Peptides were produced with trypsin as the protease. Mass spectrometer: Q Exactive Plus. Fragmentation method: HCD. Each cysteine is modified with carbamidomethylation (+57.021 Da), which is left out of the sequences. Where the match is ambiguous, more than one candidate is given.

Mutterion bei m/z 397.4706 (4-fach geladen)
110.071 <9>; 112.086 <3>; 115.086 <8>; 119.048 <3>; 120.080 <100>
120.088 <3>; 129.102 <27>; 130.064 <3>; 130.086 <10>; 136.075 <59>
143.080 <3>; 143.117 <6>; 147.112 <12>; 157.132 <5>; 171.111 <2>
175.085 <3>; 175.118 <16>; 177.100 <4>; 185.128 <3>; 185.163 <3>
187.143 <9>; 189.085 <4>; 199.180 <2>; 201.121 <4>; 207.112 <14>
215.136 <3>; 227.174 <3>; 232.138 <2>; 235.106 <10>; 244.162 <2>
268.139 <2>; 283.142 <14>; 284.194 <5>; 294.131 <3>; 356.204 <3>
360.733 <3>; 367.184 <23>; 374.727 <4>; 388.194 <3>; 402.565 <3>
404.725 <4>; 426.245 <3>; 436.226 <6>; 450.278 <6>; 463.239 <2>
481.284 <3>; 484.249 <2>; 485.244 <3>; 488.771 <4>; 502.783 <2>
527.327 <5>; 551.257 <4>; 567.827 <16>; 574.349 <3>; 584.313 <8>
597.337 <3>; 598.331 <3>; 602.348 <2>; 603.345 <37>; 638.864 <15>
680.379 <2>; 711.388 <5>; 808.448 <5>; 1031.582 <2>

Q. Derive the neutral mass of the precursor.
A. Subtract 1.00728 from the m/z and multiply the result by 4: 1585.853 Da.

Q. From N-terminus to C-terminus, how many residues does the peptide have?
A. The peptide is 14 residues long.

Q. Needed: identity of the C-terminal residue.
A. That is arginine (R).

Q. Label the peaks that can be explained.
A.
175.118: y1 +R
450.278: y3 +FK
711.388: y6 +GGF
808.448: y7 +P
404.725: y7++
567.827: y10++ +GRI
603.345: y11++ +A
402.565: y11+++
638.864: y12++ +A
426.245: y12+++
283.142: a2
115.086: int AA-CO
143.080: int AA
207.112: int YA-CO
235.106: int YA
356.204: int AAGR
112.086: Imm-R-NH3
120.080: Imm-F
136.075: Imm-Y

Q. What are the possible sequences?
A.
#1 FYAAGRIPGGFFKR: almost certain, 99%

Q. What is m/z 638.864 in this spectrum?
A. m/z 638.864 is assigned as y12++, that is, the last 12 residues (AAGRIPGGFFKR), charge 2+.

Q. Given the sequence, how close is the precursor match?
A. The error is +1.0 ppm, given a calculated m/z of 397.4702.